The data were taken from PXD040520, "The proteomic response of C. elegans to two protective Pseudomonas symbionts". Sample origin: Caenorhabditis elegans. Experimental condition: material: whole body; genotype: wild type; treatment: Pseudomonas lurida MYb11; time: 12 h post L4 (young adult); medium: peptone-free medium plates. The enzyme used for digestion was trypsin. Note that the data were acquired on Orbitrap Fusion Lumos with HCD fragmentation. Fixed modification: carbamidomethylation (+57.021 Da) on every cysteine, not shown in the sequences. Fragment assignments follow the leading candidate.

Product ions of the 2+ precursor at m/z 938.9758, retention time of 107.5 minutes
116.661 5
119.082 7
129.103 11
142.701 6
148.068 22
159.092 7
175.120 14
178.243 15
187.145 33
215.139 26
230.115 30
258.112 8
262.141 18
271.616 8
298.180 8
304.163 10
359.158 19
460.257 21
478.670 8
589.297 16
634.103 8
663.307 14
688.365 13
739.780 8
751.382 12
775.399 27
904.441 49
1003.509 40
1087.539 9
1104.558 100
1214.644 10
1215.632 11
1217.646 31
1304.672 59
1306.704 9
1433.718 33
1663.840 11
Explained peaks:
  175.120 y1 +R
  304.163 y2 +E
  460.257 y4 +GV
  589.297 y5 +E
  688.365 y6 +V
  775.399 y7 +S
  904.441 y8 +E
  1003.509 y9 +V
  1104.558 y10 +T
  1217.646 y11 +I
  1304.672 y12 +S
  1433.718 y13 +E
  215.139 b2 +TI
  1087.539 y10-NH3
  298.180 b3-H2O
  187.145 a2
  230.115 TQ internal
  359.158 TQE internal
Sequences that fit:
1) TITQESITVESVEGVER (99%)
Modifications: none
Molecular formula: C78H133N21O32
Monoisotopic mass: 1875.9426 Da
Share of listed intensity explained: 73%
Cleavages seen: 13 of 16
Residues the ladder does not order: T1-I2, T3-Q4, G14-V15